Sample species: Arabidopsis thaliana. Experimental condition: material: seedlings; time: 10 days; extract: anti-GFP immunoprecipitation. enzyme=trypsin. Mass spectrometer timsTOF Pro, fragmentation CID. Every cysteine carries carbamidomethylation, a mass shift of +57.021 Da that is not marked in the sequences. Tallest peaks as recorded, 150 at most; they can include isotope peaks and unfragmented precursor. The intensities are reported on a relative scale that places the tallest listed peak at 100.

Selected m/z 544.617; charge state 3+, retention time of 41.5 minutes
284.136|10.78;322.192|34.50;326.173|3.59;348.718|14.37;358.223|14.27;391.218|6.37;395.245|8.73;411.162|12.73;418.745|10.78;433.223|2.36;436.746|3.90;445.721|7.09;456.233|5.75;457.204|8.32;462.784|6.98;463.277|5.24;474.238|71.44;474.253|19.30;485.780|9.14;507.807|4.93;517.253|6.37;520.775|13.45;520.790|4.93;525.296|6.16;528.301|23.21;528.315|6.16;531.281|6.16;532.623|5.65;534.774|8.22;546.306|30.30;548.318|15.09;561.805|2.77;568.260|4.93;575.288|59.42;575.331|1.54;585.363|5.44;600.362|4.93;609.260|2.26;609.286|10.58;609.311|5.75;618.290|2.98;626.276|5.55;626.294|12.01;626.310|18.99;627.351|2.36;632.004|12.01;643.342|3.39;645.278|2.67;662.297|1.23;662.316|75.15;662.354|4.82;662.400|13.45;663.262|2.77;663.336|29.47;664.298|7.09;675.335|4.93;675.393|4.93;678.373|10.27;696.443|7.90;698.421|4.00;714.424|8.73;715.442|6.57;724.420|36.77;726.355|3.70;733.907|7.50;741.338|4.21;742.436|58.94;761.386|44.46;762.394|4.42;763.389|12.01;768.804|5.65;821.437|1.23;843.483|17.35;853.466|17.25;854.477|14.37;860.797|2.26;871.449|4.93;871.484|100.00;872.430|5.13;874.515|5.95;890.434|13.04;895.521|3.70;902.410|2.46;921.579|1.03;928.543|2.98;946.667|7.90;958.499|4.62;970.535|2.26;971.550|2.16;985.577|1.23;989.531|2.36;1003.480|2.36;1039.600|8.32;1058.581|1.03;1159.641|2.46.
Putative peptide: EFRIPVEVSTPSDR [secure, 99%]
Modifications: none | Chemical formula: C71H114N20O24 | Monoisotopic mass: 1630.8315 Da | Explained intensity: 63% | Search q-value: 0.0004 | Taxon: Arabidopsis thaliana | Specificity: one end was not made by the enzyme | Residues the ladder does not order: E1-F2, P11-R14
Annotation: 474.238 y4; 575.288 y5 +T; 662.316 y6 +S; 761.386 y7 +V; 890.434 y8 +E; 445.721 y8²⁺; 678.373 y12²⁺; 433.223 b3 +EFR; 546.306 b4 +I; 322.192 b5²⁺ +P; 742.436 b6 +V; 871.484 b7 +E; 970.535 b8 +V; 485.780 b8²⁺; 456.233 y4-H2O; 457.204 y4-NH3; 645.278 y6-NH3; 872.430 y8-H2O; 534.774 y10-H2O²⁺; 528.301 b4-H2O; 724.420 b6-H2O; 853.466 b7-H2O; 520.775 b9-NH3²⁺; 663.336 b12-NH3²⁺; 843.483 a7; 326.173 internal PVE; 762.394 y7 iso1; 854.477 b7-H2O iso1